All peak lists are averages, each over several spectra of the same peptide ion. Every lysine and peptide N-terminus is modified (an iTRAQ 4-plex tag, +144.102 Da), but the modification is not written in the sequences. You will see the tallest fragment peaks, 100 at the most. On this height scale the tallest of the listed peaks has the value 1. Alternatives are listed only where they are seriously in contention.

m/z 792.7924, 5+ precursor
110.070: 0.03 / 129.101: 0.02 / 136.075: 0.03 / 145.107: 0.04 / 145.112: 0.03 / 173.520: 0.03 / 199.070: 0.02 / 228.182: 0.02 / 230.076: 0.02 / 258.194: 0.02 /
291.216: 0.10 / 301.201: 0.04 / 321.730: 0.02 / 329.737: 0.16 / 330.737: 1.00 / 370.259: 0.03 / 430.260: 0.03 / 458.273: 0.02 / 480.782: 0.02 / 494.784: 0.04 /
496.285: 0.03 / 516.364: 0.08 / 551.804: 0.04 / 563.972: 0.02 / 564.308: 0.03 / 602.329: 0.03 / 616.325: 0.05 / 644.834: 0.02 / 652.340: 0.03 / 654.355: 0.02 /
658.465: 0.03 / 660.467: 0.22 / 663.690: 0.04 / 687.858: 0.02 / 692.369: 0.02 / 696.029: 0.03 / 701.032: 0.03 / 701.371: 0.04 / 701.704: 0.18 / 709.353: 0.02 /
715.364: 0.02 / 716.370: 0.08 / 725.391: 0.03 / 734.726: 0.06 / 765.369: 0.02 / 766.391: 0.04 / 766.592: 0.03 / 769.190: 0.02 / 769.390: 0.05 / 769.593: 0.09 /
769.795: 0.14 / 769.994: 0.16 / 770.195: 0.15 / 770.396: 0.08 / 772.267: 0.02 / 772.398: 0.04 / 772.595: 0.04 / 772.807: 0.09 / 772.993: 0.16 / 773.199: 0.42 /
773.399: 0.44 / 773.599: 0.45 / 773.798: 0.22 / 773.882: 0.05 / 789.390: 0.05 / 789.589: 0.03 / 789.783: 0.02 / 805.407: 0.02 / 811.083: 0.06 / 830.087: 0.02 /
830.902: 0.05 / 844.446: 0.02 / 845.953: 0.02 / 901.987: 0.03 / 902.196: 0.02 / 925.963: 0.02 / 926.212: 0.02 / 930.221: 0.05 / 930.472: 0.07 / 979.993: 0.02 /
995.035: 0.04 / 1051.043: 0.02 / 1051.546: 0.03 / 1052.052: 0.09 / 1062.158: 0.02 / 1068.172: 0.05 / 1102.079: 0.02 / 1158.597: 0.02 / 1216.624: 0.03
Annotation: 291.216 is y1+ +K | 660.467 is y3+ +PK | 330.737 is y3++ | 496.285 is y6++ +SED | 765.369 is y11++ | 258.194 is b1+ +L | 458.273 is b3+ +AE | 430.260 is b5++ +KE | 494.784 is b6++ +E | 551.804 is b7++ +N | 616.325 is b8++ +E | 644.834 is b9++ +G | 709.353 is b10++ +E | 563.972 is b11+++ +K | 901.987 is b12++ +L | 995.035 is b14++ +GE | 663.690 is b14+++ | 1052.052 is b15++ +N | 701.704 is b15+++ | 734.726 is b16+++ +V | 1158.597 is b17++ +N | 811.083 is b18+++ +D | 830.087 is b19+++ +G | 652.340 is y9-H3PO4++ | 687.858 is y10-H3PO4++ | 716.370 is y11-H3PO4++ | 773.882 is y12-H3PO4++ | 830.902 is y13-H3PO4++ | 773.199 is prec-H3PO4^5 | 789.390 is prec-NH3^5 | 230.076 is int. ND | 370.259 is int. PK | 602.329 is int. AEKE | 145.107 is cleaved tag | 564.308 is b11+++ M+1 | 773.399 is prec-H3PO4^5 M+1 | 773.599 is prec-H3PO4^5 M+2 | 773.798 is prec-H3PO4^5 M+3 | 789.589 is prec-NH3^5 M+1 | 789.783 is prec-NH3^5 M+2
Rank 1: LAEKEENEGEKLGENVNDGAS[+79.9663]ENSEDPKK (confidence 75%); LAEKEENEGEKLGENVNDGASENS[+79.9663]EDPKK (confidence 25%)
Same sequence; the site is what is uncertain.

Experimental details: The sample under study is from Plasmodium falciparum. Acquired with HCD fragmentation.